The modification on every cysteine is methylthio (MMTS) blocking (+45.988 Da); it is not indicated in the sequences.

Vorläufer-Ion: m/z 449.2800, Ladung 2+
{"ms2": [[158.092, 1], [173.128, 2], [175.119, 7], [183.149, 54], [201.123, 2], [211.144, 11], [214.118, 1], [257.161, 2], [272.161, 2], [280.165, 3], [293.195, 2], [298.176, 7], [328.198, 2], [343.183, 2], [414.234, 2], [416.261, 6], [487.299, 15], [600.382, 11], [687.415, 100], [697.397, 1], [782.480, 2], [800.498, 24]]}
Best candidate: PISLAAAVR [confident]
Mods: none | Molecular formula: C40H72N12O11 | Calculated mass: 896.5444 Da | Matched intensity: 97% | Cleavages seen: 6 of 8 | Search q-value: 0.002 | Measured neutral mass: 896.545 Da | Order not fixed by the main ion series: A6-V8
Interpreted peaks:
y7	687.415
a2	183.149
y8	800.498
y5	487.299
y6	600.382
b2	211.144
y1	175.119
b3	298.176
y4	416.261
b3-H2O	280.165
y3-NH3	328.198
y2-NH3	257.161
internal IS	201.123
internal SLA	272.161
y8-H2O	782.480
internal IS-CO	173.128
y1-NH3	158.092
internal AAA	214.118

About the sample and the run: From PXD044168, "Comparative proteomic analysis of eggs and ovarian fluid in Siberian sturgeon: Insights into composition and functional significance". The origin of the sample is Acipenser baerii. Comparative proteomic study of eggs and ovarian fluid collected from the same five hormonally stimulated Siberian sturgeon females in the spawning season. The aim was to characterise the protein composition of both materials and identify differentially abundant proteins and their functions. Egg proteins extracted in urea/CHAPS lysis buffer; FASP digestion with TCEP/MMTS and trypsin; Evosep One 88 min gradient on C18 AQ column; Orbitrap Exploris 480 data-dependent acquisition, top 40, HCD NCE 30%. The digest was prepared with trypsin. Spectrometer: Orbitrap Exploris 480.